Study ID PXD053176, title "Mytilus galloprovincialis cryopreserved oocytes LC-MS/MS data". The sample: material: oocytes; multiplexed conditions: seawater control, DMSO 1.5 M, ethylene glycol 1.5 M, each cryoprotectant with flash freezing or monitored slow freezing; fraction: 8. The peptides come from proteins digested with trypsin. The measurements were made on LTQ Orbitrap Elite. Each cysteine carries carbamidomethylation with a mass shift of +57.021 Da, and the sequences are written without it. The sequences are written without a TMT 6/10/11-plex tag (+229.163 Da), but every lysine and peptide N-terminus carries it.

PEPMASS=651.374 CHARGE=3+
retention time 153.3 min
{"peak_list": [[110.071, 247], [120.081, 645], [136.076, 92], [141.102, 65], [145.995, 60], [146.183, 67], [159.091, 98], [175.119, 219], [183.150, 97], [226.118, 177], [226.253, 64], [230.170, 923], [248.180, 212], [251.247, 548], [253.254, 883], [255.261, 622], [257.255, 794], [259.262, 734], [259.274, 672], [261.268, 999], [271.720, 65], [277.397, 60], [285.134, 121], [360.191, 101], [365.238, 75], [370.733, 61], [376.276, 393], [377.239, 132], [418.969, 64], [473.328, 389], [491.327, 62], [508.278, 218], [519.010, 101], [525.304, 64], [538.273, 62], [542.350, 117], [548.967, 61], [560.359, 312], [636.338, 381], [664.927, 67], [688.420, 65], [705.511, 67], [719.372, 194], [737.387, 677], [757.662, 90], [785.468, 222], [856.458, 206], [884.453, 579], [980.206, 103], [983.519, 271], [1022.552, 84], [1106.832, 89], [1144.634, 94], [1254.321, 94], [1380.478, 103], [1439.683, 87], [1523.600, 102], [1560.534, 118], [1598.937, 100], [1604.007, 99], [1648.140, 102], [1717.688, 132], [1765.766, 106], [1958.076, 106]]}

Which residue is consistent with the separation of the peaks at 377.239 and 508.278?
The gap amounts to 131.039; the matching residue is methionine (M) at residue mass 131.040.

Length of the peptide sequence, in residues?
It contains 13 residues.

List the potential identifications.
FMQTFVLAPQSPK
Confidence in the match: very high

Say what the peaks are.
120.081 is imm(F); 230.170 is tag ion; 376.276 is y1+; 377.239 is b1+; 473.328 is y2+; 508.278 is b2+; 542.350 is y3-H2O+; 560.359 is y3+; 636.338 is b3+; 688.420 is y4+; 719.372 is b4-H2O+; 737.387 is b4+; 785.468 is y5+; 856.458 is a5+; 884.453 is b5+; 983.519 is b6+

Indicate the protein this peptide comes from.
Uncharacterized protein (MGAL_10B020945, A0A8B6FME8), residues 108 to 120.

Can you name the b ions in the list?
b1, b2, b3, b4, b5 and b6.